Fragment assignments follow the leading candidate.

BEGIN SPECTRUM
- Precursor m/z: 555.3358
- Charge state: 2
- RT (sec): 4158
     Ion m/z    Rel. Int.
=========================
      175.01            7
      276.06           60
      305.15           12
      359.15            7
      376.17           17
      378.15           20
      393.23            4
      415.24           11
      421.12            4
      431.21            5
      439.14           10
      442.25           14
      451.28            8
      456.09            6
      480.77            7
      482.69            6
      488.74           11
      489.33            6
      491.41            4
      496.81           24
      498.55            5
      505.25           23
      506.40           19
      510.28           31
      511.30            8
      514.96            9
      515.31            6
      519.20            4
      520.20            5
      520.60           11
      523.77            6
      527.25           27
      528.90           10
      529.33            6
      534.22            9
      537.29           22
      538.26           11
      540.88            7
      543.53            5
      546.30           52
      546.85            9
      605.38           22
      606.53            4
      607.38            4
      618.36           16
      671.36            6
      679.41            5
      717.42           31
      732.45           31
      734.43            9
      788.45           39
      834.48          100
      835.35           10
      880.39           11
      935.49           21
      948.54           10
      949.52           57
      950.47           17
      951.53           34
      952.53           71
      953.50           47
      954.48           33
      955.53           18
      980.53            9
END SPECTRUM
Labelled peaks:
* 175.01 = y1 +R
* 393.23 = y3 +AF
* 605.38 = y5 +LV
* 734.43 = y6 +E
* 376.17 = b1 +(+304.21)-A
* 505.25 = b2 +E
* 618.36 = b3 +L
* 717.42 = b4 +V
* 788.45 = b5 +A
* 935.49 = b6 +F
* 305.15 = y2-NH3
* 546.30 = precursor-H2O++
* 606.53 = y5 13C
Potential peptides:
1. (+304.21)-AELVAFR, probability 99%
Explained intensity: 23% | Backbone bonds with an ion: 6 of 6 | Precursor neutral mass: 1108.657 Da | Stretches of unproven order: none

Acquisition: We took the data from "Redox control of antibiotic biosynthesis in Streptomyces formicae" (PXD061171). This one is from Streptomyces formicae. Sample details: material: whole-cell biomass; medium: SFM agar; time: 5 days growth. Proteins were subjected to digestion with trypsin. Fragment spectra were generated by CID and measured on Orbitrap Eclipse. Fragment masses are of low resolution, good to about 0.5 m/z.